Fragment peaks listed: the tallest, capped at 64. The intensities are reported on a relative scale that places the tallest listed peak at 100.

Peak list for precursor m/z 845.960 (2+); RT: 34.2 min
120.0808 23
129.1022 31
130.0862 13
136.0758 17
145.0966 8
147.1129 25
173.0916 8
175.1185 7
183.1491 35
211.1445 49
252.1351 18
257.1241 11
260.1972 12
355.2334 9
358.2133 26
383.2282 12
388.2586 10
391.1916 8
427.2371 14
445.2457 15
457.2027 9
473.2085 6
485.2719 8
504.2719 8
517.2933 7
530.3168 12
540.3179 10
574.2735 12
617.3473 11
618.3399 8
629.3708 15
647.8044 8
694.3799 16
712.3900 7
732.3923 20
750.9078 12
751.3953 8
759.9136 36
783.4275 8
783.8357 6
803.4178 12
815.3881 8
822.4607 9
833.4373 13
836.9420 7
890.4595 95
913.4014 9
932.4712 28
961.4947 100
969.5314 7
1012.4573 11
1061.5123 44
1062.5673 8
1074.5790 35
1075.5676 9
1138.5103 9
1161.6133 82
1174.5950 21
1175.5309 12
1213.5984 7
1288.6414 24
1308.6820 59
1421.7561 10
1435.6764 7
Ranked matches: {"ATPLFSLAGTNTEQLK": "99%"}
Modified residues: none | Share of listed intensity explained: 66% | Protein's organism: Cellulophaga lytica | Order not shown by the fragments: A1-T2
Explained peaks:
immonium F: 120.0808
y1-H2O: 129.1022
y1-NH3: 130.0862
a2: 145.0966
y1: 147.1129
b2: 173.0916
internal-PL-CO: 183.1491
internal-PL: 211.1445
b3-H2O: 252.1351
y2: 260.1972
a4: 355.2334
internal-PLF: 358.2133
b4: 383.2282
y3: 388.2586
internal-PLFS: 445.2457
y4: 517.2933
y5: 618.3399
internal-PLFSLA: 629.3708
y6: 732.3923
y14-H2O++: 750.9078
y14-NH3++: 751.3953
y14++: 759.9136
y7: 833.4373
parent-H2O++: 836.9420
y8: 890.4595
y9: 961.4947
y10: 1074.5790
y11: 1161.6133
y12: 1308.6820
y13: 1421.7561
Probably co-isolated: AANFNLEEADIITDR [z=2] - y1 175.1185, b3 257.1241, y3 391.1916, y8 932.4712, y9 1061.5123, y10 1174.5950, y11 1288.6414

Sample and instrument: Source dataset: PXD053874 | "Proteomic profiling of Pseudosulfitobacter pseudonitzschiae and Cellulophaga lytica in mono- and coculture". Species listed for the study: Cellulophaga lytica and Pseudosulfitobacter pseudonitzschiae. Recorded for this sample: material: cells from agar colonies; medium: RMAR agar (1.2% agar). The proteins underwent trypsin digestion. Spectra were recorded on Orbitrap Exploris 480 using HCD fragmentation.